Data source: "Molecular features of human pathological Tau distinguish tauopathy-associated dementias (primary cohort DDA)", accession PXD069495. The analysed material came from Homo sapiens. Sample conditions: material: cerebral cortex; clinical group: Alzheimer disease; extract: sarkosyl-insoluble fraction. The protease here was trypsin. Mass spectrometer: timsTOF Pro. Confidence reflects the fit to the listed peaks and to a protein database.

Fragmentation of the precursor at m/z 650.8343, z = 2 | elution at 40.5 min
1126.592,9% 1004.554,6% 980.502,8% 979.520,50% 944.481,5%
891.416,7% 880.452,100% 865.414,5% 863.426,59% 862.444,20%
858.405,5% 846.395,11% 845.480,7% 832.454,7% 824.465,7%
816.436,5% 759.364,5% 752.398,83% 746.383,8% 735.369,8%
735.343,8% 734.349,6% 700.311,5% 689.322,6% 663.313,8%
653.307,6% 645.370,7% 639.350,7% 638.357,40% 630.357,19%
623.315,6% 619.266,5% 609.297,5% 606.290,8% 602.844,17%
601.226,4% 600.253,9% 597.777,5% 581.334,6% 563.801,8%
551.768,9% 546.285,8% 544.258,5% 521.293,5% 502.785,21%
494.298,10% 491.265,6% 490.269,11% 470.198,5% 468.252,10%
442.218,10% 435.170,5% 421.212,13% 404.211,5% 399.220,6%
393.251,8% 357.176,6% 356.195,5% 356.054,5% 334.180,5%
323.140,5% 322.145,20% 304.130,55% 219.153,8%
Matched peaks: y3 (393.25), y4 (494.30), y5 (581.33), y6 (638.36), y7 (752.40), y8 (880.45), y9 (979.52), y9(2+) (490.27), y10 (1126.59), y10(2+) (563.80), b3 (322.15), b4 (421.21), b6 (663.31), y7-NH3 (735.37), y8-H2O (862.44), y8-NH3 (863.43), b3-H2O (304.13), internal SFV (334.18)
Sequence: SSFVQNGSTFVK [confident]
Formula: C58H89N15O19
Theoretical neutral mass: 1299.6459 Da
Precursor error: +6.2 ppm
Share of listed intensity explained: 61%
Bond coverage: 8 of 11
Observed mass: 1299.654 Da
Residues the ladder does not order: F10-K12